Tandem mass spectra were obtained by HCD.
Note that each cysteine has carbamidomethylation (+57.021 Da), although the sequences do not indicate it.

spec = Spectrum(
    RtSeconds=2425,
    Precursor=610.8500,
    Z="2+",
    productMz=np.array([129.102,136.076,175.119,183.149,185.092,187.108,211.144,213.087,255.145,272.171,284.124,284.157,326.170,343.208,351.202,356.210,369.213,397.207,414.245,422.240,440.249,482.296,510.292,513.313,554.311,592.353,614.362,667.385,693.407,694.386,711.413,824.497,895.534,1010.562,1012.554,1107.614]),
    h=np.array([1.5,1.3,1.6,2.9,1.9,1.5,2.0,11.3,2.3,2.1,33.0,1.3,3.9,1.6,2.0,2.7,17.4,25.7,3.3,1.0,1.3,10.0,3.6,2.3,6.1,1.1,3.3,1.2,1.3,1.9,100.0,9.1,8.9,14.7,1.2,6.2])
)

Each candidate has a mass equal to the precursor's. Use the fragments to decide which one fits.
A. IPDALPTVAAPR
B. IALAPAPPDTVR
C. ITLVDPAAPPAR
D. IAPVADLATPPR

Pick A, IPDALPTVAAPR. Matched b and y fragment ions: 17 for A, 3 for B, 4 for C and 4 for D.

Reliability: confident
Annotation:
175.119	y1+
183.149	a2+
185.092	internal PD-CO
211.144	b2+
213.087	internal PD
255.145	y2-NH3+
272.171	y2+
284.124	internal PDA
326.170	b3+
343.208	y3+
356.210	y7++
369.213	a4+
397.207	b4+
414.245	y4+
440.249	internal PTVAA
482.296	a5+
510.292	b5+
513.313	y5+
554.311	y11++
614.362	y6+
693.407	y7-H2O+
694.386	y7-NH3+
711.413	y7+
824.497	y8+
895.534	y9+
1010.562	y10+
1107.614	y11+